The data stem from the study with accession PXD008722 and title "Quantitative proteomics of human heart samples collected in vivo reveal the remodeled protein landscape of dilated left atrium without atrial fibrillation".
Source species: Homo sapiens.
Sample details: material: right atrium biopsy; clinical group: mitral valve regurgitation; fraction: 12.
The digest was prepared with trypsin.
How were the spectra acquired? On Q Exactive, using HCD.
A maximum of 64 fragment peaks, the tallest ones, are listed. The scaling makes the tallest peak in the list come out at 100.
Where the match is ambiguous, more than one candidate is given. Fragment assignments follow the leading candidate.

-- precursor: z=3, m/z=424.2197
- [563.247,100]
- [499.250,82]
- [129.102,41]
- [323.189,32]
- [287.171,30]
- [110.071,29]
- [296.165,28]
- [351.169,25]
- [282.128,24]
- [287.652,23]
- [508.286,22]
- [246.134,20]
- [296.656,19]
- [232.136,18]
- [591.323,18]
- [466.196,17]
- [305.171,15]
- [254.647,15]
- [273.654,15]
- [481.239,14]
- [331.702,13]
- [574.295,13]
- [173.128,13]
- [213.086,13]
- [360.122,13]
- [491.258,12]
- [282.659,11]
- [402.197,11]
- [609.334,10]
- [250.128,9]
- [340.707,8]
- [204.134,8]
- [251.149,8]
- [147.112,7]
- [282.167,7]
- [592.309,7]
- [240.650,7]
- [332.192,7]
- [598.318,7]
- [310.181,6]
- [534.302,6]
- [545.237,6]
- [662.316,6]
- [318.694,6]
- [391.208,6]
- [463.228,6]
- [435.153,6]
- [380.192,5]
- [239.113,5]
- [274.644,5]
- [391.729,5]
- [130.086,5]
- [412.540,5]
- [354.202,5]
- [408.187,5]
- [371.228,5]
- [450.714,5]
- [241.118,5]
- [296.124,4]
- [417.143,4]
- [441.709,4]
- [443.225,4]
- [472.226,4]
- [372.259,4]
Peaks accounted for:
| m/z | ion |
|---|---|
| 147.112 | y(1) |
| 204.134 | y(2) |
| 351.169 | y(3) |
| 466.196 | y(4) |
| 563.247 | y(5) |
| 282.128 | y(5)++ |
| 662.316 | y(6) |
| 450.714 | y(8)++ |
| 371.228 | b(3) |
| 508.286 | b(4) |
| 254.647 | b(4)++ |
| 609.334 | b(5) |
| 305.171 | b(5)++ |
| 129.102 | y(1)-H2O |
| 130.086 | y(1)-NH3 |
| 287.171 | y(3)-CH4SO |
| 402.197 | y(4)-CH4SO |
| 499.250 | y(5)-CH4SO |
| 545.237 | y(5)-H2O |
| 250.128 | y(5)-CH4SO++ |
| 598.318 | y(6)-CH4SO |
| 441.709 | y(8)-H2O++ |
| 241.118 | b(2)-NH3 |
| 354.202 | b(3)-NH3 |
| 491.258 | b(4)-NH3 |
| 246.134 | b(4)-NH3++ |
| 591.323 | b(5)-H2O |
| 592.309 | b(5)-NH3 |
| 296.165 | b(5)-H2O++ |
| 296.656 | b(5)-NH3++ |
| 213.086 | int(PD) |
| 239.113 | int(HT) |
| 251.149 | int(IH) |
| 360.122 | int(PDM(ox)) |
| 380.192 | int(EIH) |
| 417.143 | int(PDM(ox)G) |
| 481.239 | int(EIHT) |
| 110.071 | Imm-H |
Suggested sequence: KEIHTVPDM(ox)GK
How sure: 99%
Calculated mass: 1269.6387 Da | Bond coverage: 8 of 10 | From protein: Serine/threonine-protein phosphatase 2A activator (PTPA, Q15257) | Precursor neutral mass: 1269.637 Da | Order not shown by the fragments: K1-I3